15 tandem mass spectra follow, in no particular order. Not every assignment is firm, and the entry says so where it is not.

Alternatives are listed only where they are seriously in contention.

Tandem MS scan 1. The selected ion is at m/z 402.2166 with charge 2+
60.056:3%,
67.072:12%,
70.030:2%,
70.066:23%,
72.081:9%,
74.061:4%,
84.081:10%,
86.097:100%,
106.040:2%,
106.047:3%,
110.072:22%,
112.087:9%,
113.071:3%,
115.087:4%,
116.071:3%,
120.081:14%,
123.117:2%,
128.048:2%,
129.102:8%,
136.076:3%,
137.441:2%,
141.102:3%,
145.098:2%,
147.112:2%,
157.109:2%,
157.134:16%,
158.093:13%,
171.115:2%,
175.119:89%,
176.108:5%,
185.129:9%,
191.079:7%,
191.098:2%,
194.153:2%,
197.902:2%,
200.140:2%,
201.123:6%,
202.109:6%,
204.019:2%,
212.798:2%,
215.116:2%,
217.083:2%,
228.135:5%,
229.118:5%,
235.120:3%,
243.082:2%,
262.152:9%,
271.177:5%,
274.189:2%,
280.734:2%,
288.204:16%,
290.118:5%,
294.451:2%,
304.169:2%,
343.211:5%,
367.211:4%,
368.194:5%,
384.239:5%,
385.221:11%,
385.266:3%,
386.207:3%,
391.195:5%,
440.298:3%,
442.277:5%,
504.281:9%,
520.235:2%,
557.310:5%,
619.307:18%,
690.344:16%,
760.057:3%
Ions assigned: 86.097 immonium L/I, 175.119 y1, 619.307 y5, 690.344 y6, 157.134 a2, 158.093 y1-NH3, 262.152 y2, 504.281 y4, 185.129 b2, 112.087 immonium R-NH3, 201.123 internal DL-CO, 229.118 internal DL, 391.195 y3, 157.109 y1-H2O, 217.083 internal ES
Likeliest peptide: LADLESR - 90%
Elemental formula: C33H58N10O13 | Precursor error: +0.2 ppm | Intensity explained: 54% | Order taken from the database: none

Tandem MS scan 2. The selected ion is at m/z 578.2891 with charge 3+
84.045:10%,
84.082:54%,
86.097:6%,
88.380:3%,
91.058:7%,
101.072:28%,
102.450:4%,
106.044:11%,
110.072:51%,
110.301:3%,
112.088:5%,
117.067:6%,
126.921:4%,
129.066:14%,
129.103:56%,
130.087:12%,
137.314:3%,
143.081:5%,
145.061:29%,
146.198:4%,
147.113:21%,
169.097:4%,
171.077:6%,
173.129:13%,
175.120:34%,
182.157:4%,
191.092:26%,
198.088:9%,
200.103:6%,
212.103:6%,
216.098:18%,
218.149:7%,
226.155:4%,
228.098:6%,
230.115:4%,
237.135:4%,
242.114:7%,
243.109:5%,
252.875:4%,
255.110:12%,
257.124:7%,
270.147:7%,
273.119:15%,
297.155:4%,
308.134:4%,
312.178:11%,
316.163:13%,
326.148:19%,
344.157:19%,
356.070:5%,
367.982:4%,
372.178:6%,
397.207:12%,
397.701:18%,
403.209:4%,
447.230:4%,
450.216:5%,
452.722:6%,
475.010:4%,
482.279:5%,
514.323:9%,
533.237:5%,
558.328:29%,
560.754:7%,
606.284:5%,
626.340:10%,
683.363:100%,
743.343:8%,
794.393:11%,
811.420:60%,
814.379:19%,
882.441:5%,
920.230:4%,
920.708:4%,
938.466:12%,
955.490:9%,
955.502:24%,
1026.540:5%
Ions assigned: -
Likeliest peptide: unidentified

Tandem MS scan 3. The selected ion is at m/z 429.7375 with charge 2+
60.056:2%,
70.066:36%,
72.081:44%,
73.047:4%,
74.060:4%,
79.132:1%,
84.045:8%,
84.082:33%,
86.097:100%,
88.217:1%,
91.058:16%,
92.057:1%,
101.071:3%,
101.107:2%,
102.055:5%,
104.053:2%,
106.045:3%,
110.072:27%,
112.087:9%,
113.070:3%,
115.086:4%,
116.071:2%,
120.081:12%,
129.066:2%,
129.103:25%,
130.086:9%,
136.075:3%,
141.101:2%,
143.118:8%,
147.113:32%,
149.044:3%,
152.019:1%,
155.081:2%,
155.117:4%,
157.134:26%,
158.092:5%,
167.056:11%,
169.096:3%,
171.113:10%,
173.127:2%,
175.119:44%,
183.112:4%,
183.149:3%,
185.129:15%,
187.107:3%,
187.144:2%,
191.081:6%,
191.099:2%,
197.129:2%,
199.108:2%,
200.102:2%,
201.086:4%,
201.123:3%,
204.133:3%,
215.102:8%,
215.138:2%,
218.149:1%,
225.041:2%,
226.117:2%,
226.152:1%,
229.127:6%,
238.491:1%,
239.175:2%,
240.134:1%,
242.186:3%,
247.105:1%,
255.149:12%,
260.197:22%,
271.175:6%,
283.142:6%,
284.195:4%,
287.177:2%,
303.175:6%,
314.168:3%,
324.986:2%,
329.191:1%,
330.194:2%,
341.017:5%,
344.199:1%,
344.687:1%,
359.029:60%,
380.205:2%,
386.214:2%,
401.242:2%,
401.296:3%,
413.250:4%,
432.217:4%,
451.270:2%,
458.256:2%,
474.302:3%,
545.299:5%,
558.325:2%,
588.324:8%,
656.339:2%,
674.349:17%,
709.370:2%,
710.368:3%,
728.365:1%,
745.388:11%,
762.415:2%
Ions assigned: 86.097 immonium L/I, 175.119 y1, 157.134 a2, 674.349 y5, 185.129 b2, 745.388 y6, 112.087 immonium R-NH3, 84.045 immonium E-H2O, 303.175 y2, 545.299 y4, 158.092 y1-NH3, 102.055 immonium E, 432.217 y3, 101.071 immonium Q, 314.168 b3, 656.339 y5-H2O, 728.365 y6-NH3
Likeliest peptide: LAELEQR - 80%

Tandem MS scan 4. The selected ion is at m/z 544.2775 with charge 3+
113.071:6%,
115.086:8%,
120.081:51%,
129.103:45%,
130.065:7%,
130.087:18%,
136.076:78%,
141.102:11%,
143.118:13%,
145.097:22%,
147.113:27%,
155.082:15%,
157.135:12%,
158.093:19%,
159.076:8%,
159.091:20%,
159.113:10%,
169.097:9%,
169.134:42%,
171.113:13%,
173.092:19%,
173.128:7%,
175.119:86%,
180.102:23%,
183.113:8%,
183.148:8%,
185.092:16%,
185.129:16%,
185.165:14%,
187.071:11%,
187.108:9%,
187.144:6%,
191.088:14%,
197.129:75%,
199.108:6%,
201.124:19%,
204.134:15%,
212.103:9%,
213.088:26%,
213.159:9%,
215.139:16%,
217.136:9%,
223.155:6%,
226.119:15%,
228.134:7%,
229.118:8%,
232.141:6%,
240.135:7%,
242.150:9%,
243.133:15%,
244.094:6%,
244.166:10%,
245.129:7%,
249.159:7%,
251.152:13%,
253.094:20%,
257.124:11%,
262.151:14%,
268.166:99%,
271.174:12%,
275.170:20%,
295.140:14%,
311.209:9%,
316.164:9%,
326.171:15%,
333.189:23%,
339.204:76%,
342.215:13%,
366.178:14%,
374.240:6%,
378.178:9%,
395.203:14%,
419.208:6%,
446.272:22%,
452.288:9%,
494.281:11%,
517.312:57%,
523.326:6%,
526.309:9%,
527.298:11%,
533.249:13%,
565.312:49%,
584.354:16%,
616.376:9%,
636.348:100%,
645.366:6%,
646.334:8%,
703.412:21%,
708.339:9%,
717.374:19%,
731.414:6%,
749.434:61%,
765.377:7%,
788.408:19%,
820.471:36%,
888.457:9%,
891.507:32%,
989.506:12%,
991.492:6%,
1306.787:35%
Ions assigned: 268.166 b3-H2O, 175.119 y1, 136.076 immonium Y, 517.312 y5, 333.189 y3, 446.272 y4, 145.097 a2, 703.412 y7, 158.093 y1-NH3, 173.092 b2, 155.082 b2-H2O, 262.151 y2, 316.164 y3-NH3, 616.376 y6
Likeliest peptide: TALYDAEYSVALASR as its M+1 isotope - 90%
Elemental formula: C72H112N18O25 | Intensity explained: 25% | Order taken from the database: T1-A2, L3-Y8

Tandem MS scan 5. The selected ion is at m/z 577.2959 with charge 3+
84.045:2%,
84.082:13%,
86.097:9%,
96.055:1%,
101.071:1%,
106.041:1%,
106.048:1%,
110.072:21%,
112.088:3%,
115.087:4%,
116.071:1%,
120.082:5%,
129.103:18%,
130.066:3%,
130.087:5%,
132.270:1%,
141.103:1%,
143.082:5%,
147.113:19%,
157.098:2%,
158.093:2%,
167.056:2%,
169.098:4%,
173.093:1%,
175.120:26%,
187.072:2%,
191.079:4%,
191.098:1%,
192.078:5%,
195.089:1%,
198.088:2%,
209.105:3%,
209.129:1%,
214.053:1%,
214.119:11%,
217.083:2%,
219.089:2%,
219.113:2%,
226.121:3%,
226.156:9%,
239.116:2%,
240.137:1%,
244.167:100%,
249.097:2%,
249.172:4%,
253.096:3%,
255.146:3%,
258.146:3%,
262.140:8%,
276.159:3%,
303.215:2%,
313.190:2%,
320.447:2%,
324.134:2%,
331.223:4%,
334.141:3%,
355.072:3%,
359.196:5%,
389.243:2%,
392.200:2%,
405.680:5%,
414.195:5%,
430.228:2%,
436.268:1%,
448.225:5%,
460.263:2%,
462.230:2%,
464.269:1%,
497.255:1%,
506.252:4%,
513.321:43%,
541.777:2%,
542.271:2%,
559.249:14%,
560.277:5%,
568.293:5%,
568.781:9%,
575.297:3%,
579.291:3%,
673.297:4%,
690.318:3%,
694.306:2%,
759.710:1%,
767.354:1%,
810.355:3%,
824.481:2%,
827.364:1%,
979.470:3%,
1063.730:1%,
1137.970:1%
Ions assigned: 147.113 y1, 129.103 y1-H2O, 84.082 immonium K-NH3, 86.097 immonium L/I, 130.087 y1-NH3, 112.088 immonium R-NH3, 276.159 y2, 130.066 y2-NH3^2+, 258.146 y2-H2O, 430.228 b5, 84.045 immonium E-H2O, 101.071 immonium Q
Likeliest peptide: TGASITEQYLARYEK - 30%

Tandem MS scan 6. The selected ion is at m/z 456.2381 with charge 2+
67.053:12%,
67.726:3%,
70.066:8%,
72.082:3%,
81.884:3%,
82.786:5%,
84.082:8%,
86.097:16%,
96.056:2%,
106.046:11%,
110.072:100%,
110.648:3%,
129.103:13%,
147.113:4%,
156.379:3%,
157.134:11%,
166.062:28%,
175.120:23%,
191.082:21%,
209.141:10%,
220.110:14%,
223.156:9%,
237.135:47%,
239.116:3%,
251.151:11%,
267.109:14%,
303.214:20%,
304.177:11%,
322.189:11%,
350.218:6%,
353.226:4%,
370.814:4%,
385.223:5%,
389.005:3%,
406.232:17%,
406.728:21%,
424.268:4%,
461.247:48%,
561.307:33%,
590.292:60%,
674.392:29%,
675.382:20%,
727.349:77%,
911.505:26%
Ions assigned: 110.072 immonium H, 727.349 y7, 590.292 y6, 461.247 y5, 175.120 y1, 86.097 immonium L/I, 267.109 internal HE, 304.177 b3-H2O, 322.189 b3, 251.151 internal LH, 157.134 a2, 223.156 internal LH-CO, 239.116 internal HE-CO
Likeliest peptide: ALHEGASAR - 70%

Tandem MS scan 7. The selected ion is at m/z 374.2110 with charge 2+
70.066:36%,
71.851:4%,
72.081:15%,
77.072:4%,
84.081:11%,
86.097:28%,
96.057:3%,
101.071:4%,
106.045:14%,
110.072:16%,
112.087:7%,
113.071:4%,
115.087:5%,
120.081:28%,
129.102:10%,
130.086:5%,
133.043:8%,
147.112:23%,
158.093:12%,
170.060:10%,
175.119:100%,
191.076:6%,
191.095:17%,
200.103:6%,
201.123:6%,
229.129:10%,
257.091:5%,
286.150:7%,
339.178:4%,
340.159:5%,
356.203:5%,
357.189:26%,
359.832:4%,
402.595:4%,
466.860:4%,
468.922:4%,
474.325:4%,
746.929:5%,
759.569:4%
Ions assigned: -
Likeliest peptide: no confident match

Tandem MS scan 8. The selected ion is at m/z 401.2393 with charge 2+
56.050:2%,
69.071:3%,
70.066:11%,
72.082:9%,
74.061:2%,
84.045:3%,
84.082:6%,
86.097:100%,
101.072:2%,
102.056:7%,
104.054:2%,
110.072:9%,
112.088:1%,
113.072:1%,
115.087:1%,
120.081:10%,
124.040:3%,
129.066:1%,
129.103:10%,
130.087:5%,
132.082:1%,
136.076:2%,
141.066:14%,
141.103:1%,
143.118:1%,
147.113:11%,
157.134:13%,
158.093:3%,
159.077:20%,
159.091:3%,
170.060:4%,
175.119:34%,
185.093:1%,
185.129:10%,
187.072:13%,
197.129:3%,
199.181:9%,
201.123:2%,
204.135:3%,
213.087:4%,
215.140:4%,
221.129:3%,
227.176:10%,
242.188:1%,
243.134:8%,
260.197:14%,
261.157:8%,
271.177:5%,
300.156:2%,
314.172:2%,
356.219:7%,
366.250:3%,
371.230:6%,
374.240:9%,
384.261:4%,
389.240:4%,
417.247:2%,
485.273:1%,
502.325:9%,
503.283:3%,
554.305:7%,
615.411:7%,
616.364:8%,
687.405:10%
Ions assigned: 86.097 immonium L/I, 159.077 a2, 260.197 y2, 187.072 b2, 147.113 y1, 227.176 internal IL, 129.103 y1-H2O, 502.325 y4, 199.181 internal IL-CO, 243.134 internal EI, 356.219 internal EIL, 615.411 y5, 102.056 immonium E, 84.082 immonium K-NH3, 371.230 y3-H2O, 130.087 y1-NH3, 389.240 y3, 215.140 internal EI-CO, 84.045 immonium E-H2O, 300.156 b3, 242.188 y2-H2O
Likeliest peptide: GEILELK - 40%; alternatively GELLELK - 40%
Mass alone cannot separate the I and L versions.

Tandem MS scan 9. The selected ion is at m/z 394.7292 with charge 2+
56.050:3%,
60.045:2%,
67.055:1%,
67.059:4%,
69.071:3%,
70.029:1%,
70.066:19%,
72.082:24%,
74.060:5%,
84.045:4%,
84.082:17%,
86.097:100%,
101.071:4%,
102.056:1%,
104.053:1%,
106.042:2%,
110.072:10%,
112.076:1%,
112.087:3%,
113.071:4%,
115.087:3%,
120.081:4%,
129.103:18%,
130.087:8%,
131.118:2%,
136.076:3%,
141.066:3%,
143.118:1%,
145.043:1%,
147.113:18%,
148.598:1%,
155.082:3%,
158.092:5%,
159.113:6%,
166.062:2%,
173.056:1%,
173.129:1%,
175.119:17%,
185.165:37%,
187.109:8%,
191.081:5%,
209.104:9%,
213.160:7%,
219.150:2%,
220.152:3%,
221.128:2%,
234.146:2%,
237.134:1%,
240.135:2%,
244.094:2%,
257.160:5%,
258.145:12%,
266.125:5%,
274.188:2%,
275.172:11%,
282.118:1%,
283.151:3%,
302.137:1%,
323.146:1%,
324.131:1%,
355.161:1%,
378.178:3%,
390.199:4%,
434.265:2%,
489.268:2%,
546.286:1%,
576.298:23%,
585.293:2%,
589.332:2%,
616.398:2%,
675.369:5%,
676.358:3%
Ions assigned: 86.097 immonium L/I, 185.165 a2, 72.082 immonium V, 576.298 y5, 147.113 y1, 129.103 y1-H2O, 84.082 immonium K-NH3, 258.145 y2-NH3, 275.172 y2, 187.109 internal VS, 130.087 y1-NH3, 213.160 b2, 159.113 internal VS-CO, 257.160 y2-H2O, 675.369 y6, 390.199 y3, 84.045 immonium Q-NH3, 101.071 immonium Q, 489.268 y4, 60.045 immonium S, 244.094 internal DQ, 302.137 internal SVD
Likeliest peptide: IVSVDQK - 95%
Elemental formula: C34H61N9O12 | Precursor error: -0.2 ppm | Intensity explained: 67% | Order taken from the database: none

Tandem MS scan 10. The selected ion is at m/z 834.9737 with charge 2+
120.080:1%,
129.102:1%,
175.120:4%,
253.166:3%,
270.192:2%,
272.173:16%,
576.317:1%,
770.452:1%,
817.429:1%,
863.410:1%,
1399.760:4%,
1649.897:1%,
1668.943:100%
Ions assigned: 1668.943 parent, 175.120 y1, 1399.760 y15, 253.166 b2-NH3, 270.192 b2, 863.410 y9, 576.317 y6
Likeliest peptide: LRPGGLLVASEGGLSSR - 90%
Elemental formula: C71H125N23O23 | Precursor error: +0.6 ppm | Intensity explained: 84% | Order taken from the database: L1-R2, P3-V8, A9-E11, G12-S16

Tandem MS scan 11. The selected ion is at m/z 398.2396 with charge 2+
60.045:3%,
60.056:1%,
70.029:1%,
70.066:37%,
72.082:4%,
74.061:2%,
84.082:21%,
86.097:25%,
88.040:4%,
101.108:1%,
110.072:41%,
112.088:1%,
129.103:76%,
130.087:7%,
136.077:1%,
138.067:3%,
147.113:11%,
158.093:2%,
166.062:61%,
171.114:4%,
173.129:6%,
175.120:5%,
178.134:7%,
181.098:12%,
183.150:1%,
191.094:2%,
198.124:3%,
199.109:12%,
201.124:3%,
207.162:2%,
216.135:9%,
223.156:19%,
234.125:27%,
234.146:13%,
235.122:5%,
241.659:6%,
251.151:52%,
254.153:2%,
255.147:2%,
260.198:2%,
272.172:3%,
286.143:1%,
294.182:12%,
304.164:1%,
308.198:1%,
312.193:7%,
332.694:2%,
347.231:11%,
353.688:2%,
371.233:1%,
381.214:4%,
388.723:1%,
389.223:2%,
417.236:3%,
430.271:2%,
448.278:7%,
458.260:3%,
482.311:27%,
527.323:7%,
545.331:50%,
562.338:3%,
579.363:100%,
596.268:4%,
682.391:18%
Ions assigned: 129.103 y1-H2O, 251.151 b2, 545.331 y5, 110.072 immonium H, 70.066 immonium P, 86.097 immonium L/I, 84.082 immonium K-NH3, 223.156 a2, 682.391 y6, 234.146 y2, 181.098 internal PT-H2O, 199.109 internal PT, 294.182 internal PTL-H2O, 347.231 y3, 147.113 y1, 216.135 y2-H2O, 448.278 y4, 130.087 y1-NH3, 312.193 internal PTL, 527.323 y5-H2O, 173.129 internal LS-CO, 171.114 internal PT-CO, 562.338 b5, 60.045 immonium S, 201.124 internal LS, 332.694 y6-H2O^2+, 430.271 y4-H2O, 74.061 immonium T, 101.108 immonium K
Likeliest peptide: IHPTLSK - 98%
Elemental formula: C36H62N10O10 | Precursor error: -0.5 ppm | Intensity explained: 62% | Order taken from the database: none

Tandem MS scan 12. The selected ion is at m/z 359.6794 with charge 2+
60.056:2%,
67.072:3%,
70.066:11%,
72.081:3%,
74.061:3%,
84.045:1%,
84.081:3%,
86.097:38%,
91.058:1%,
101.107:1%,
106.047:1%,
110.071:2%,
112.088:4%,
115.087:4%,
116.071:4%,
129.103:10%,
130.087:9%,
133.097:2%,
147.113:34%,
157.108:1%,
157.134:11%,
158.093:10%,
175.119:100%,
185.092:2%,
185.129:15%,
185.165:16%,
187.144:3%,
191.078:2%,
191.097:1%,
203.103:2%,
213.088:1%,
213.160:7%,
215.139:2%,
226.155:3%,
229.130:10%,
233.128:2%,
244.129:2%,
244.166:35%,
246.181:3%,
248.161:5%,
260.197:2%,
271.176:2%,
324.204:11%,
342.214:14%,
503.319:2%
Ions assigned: -
Likeliest peptide: no peptide assigned

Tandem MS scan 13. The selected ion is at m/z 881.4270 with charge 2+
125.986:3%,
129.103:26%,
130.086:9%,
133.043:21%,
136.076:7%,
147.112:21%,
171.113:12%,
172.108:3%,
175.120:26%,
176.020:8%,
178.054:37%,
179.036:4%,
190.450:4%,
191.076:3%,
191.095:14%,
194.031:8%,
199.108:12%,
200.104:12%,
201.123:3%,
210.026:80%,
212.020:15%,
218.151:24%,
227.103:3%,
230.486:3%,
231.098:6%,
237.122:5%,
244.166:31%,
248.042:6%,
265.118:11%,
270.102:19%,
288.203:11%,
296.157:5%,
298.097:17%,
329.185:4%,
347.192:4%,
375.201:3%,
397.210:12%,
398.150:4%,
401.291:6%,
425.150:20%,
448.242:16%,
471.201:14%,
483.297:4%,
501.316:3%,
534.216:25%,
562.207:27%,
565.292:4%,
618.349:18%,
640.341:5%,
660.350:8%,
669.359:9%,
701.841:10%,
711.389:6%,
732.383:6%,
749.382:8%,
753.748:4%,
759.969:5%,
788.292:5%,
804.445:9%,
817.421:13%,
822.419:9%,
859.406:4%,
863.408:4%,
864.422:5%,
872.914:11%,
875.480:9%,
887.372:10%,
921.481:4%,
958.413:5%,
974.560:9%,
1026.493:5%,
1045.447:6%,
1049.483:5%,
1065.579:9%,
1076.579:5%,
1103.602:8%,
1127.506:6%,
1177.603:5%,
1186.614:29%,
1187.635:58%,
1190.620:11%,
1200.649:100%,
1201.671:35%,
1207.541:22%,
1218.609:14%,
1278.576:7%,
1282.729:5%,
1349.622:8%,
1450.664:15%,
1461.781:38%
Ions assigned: -
Likeliest peptide: unknown

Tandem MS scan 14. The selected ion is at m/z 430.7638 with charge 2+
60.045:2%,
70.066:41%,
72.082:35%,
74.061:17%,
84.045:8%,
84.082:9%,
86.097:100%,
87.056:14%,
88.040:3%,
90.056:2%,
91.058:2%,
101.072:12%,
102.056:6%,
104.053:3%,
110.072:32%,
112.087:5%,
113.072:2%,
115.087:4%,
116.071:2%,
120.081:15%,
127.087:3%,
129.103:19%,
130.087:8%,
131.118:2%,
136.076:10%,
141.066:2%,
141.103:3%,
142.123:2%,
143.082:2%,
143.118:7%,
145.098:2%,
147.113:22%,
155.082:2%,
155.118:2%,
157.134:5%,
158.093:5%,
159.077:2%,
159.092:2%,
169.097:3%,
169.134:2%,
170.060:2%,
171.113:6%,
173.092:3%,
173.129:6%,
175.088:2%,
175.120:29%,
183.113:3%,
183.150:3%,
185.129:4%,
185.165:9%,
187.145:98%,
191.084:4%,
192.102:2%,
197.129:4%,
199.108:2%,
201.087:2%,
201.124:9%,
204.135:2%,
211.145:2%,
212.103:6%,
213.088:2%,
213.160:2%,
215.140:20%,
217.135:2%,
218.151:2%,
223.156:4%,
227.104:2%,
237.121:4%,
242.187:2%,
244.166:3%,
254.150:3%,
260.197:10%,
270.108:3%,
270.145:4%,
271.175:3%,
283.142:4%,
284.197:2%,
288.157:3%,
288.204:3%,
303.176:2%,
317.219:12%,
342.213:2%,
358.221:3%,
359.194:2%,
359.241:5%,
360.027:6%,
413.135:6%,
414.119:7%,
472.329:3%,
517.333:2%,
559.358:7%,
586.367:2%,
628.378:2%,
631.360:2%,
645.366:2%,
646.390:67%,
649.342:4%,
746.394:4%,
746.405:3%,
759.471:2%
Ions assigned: 86.097 immonium L/I, 187.145 a2, 646.390 y6, 175.120 y1, 215.140 b2, 74.061 a1, 201.124 internal LS, 559.358 y5, 173.129 internal LS-CO, 158.093 y1-NH3, 112.087 immonium R-NH3, 157.134 internal LA-CO, 359.241 y3, 185.129 internal LA, 197.129 b2-H2O, 270.145 internal LSS-H2O, 183.113 internal LS-H2O, 271.175 y2-NH3, 472.329 y4, 288.204 y2, 288.157 internal LSS, 342.213 y3-NH3, 60.045 immonium S, 359.194 internal SSLA, 628.378 y6-H2O, 759.471 y7
Likeliest peptide: TLSSLALR - 98%
Elemental formula: C37H69N11O12 | Precursor error: +0.4 ppm | Intensity explained: 49% | Order taken from the database: none

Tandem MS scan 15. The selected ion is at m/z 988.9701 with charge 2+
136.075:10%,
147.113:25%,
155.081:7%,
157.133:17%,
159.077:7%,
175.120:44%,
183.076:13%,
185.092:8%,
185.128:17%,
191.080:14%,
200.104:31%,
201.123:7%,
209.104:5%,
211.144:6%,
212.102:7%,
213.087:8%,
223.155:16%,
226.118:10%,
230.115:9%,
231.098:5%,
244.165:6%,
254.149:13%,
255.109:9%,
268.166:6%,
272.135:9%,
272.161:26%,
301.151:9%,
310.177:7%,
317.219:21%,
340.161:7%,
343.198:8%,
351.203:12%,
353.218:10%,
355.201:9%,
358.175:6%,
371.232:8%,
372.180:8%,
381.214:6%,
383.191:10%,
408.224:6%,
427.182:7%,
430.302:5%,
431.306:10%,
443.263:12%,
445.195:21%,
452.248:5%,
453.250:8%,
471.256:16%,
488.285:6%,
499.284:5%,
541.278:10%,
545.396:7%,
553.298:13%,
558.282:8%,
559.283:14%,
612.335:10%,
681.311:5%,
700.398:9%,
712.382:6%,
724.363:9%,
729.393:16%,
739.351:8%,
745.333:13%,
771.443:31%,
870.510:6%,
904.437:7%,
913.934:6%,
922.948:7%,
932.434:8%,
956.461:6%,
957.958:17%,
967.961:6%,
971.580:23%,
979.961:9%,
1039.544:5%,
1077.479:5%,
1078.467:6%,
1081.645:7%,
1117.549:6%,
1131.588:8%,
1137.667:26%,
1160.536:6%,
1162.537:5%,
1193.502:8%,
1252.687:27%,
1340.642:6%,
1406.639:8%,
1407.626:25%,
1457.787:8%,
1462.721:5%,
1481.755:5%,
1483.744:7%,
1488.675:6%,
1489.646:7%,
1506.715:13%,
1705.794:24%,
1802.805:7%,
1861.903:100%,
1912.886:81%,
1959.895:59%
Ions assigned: -
Likeliest peptide: unassigned

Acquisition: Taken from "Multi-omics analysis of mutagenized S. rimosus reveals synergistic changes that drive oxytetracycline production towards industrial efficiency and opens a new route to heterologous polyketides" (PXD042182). Origin (species): Streptomyces rimosus subsp. rimosus. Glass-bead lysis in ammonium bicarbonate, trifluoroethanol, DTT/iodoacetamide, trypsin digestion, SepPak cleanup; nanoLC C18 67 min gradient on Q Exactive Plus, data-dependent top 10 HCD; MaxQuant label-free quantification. Proteolysis was carried out with trypsin. The peak lists were processed by MaxQuant, which moves fragments of known charge to their 1+ m/z.